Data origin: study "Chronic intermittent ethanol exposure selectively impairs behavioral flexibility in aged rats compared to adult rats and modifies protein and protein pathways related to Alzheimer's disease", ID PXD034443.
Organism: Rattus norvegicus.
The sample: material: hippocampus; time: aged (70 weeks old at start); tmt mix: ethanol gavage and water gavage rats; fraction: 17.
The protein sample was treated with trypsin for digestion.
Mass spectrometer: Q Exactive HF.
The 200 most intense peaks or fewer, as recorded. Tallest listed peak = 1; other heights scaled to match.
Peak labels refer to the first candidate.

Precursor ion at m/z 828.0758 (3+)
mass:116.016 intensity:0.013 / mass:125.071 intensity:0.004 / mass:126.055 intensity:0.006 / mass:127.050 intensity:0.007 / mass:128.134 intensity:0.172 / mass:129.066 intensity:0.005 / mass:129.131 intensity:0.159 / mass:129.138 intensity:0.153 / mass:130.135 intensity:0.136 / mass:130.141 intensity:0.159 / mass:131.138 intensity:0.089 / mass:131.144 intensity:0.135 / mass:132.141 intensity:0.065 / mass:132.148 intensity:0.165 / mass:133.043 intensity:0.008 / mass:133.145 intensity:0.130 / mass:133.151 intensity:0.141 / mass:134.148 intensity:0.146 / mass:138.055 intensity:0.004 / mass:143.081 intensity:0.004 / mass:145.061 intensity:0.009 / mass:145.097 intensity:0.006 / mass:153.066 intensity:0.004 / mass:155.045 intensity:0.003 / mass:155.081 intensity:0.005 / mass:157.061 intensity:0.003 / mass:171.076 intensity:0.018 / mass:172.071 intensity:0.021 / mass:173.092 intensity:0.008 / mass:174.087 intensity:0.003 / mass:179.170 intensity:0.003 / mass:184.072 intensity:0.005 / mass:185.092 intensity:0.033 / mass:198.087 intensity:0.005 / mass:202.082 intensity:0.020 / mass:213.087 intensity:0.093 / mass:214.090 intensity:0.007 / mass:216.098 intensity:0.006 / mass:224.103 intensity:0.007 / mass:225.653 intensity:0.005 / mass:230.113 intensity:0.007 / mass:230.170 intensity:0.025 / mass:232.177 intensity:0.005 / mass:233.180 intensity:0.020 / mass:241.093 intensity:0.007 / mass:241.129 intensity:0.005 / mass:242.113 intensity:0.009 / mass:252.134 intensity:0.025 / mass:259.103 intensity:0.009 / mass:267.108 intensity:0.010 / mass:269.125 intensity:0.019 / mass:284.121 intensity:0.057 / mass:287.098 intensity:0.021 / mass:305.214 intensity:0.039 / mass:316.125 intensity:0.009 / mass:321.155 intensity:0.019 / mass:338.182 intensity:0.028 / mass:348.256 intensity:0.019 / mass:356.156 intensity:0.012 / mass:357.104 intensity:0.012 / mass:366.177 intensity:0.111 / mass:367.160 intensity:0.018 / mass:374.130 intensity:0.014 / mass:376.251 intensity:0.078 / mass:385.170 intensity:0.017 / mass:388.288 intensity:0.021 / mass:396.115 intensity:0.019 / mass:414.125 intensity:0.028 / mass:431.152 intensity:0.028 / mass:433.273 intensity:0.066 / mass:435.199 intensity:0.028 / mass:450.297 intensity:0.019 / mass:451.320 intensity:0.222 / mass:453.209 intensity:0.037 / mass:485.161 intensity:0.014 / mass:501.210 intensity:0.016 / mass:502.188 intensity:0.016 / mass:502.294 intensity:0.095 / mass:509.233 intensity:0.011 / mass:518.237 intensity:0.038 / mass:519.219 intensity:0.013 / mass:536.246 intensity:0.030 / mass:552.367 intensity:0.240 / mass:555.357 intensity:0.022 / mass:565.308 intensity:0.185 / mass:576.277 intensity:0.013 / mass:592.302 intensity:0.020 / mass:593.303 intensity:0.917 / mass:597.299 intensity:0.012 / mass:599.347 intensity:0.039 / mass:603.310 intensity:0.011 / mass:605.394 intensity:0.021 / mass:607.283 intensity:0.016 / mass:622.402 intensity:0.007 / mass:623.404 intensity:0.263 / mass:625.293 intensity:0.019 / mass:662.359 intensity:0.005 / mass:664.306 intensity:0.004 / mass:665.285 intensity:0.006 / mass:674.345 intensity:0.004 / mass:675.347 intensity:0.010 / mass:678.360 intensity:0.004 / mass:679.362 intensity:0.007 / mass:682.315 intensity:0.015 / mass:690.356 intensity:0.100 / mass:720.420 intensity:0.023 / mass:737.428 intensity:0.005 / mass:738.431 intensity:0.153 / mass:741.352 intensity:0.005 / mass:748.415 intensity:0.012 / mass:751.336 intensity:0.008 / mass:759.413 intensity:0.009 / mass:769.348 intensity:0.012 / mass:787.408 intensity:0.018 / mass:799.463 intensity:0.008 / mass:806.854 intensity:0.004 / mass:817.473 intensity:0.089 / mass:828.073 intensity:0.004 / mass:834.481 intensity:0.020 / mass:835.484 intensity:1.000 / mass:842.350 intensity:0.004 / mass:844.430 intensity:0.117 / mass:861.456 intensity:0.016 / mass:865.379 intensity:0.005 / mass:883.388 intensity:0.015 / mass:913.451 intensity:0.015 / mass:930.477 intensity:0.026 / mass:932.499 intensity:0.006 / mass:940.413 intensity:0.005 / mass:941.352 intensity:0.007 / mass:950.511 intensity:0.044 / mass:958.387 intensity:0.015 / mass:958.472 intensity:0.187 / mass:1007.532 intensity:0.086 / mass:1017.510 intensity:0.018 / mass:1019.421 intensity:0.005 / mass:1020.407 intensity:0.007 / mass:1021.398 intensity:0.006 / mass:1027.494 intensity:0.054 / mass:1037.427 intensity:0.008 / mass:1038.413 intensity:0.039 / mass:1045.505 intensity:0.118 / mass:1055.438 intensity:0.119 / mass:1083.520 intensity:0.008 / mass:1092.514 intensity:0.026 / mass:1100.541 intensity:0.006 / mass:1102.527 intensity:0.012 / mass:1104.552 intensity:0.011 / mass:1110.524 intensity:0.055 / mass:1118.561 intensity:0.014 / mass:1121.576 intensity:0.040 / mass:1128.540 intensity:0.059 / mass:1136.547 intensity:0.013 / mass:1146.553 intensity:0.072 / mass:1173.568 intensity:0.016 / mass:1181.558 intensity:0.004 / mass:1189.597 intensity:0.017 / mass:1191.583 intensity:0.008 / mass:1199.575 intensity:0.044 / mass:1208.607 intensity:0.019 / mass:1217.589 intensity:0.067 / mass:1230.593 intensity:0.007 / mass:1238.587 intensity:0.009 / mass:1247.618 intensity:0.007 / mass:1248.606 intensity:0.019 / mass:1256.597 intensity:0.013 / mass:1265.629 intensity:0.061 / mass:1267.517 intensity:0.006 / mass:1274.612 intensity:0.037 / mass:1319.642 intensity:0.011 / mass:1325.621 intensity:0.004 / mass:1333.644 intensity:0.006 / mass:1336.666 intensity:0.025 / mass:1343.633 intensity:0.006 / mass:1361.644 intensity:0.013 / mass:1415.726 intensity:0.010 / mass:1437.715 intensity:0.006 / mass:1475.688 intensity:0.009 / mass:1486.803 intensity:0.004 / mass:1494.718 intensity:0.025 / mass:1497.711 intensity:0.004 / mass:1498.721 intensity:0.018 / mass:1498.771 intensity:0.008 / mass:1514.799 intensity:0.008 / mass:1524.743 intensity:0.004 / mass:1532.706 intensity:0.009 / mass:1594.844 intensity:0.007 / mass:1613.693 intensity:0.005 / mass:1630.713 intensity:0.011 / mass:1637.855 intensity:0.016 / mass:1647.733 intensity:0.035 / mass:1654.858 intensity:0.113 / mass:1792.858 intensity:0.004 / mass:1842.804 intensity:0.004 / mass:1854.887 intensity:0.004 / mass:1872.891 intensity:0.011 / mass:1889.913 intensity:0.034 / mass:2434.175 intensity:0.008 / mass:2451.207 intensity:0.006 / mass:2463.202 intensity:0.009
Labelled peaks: 451.320 is y1 +K[TMTpro], 552.367 is y2 +T, 623.404 is y3 +A, 738.431 is y4 +D, 835.484 is y5 +P, 950.511 is y6 +D, 1007.532 is y7 +G, 1121.576 is y8 +N, 1208.607 is y9 +S, 1265.629 is y10 +G, 1336.666 is y11 +A, 1437.715 is y12 +T, 1524.743 is y13 +S, 1792.858 is y16 +PGN, 1889.913 is y17 +P, 376.251 is b1 +[TMTpro]-A, 433.273 is b2 +G, 593.303 is b3 +C[Carbamidomethyl], 690.356 is b4 +P, 787.408 is b5 +P, 844.430 is b6 +G, 958.472 is b7 +N, 1045.505 is b8 +S, 1146.553 is b9 +T, 1217.589 is b10 +A, 1274.612 is b11 +G, 1361.644 is b12 +S, 1475.688 is b13 +N, 1532.706 is b14 +G, 1647.733 is b15 +D, 605.394 is y3-H2O, 720.420 is y4-H2O, 817.473 is y5-H2O, 932.499 is y6-H2O, 1104.552 is y8-NH3, 1191.583 is y9-NH3, 1247.618 is y10-H2O, 1248.606 is y10-NH3, 1319.642 is y11-NH3, 1872.891 is y17-NH3, 1027.494 is b8-H2O, 1128.540 is b9-H2O, 1199.575 is b10-H2O, 1256.597 is b11-H2O, 1343.633 is b12-H2O, 1630.713 is b15-NH3, 348.256 is a1, 565.308 is a3, 662.359 is a4, 759.413 is a5, 930.477 is a7, 1017.510 is a8, 1118.561 is a9, 1189.597 is a10, 1333.644 is a12, 828.073 is p 3+, 127.050 is int. GS-H2O, 129.066 is int. AG, 145.061 is int. GS, 145.097 is int. TA-CO, 155.081 is int. PG, 172.071 is int. GN, 173.092 is int. TA, 174.087 is int. NS-CO, 184.072 is int. NS-H2O, 185.092 is int. DP-CO, 198.087 is int. AGS-H2O, 202.082 is int. NS, 213.087 is int. DP, 216.098 is int. AGS, 230.113 is int. TAG, 241.093 is int. GNS-H2O, 252.134 is int. PPG, 259.103 is int. GNS, 269.125 is int. PGN, 284.121 is int. PDA, 287.098 is int. NGD, 316.125 is int. GSNG, 356.156 is int. PGNS, 366.177 is int. PPGN, 374.130 is int. SNGD, 385.170 is int. PDAT, 453.209 is int. PPGNS, 133.043 is immonium C(cam), 305.214 is tag ion, 128.134 is reporter ion, 129.131 is reporter ion, 129.138 is reporter ion, 130.135 is reporter ion, 130.141 is reporter ion, 131.138 is reporter ion, 131.144 is reporter ion, 132.141 is reporter ion, 132.148 is reporter ion, 133.145 is reporter ion, 133.151 is reporter ion, 134.148 is reporter ion, 214.090 is int. DP isotope
Hits:
#1 [TMTpro]-AGC[Carbamidomethyl]PPGNSTAGSNGDPDATK[TMTpro] - near certain
Modified residues: a TMTpro tag on the N-terminus, carbamidomethylation on C3 and a TMTpro tag on K20; Molecular formula: C89[13C]14H166N26[15N]4O38S; Precursor mass error: +0.2 ppm; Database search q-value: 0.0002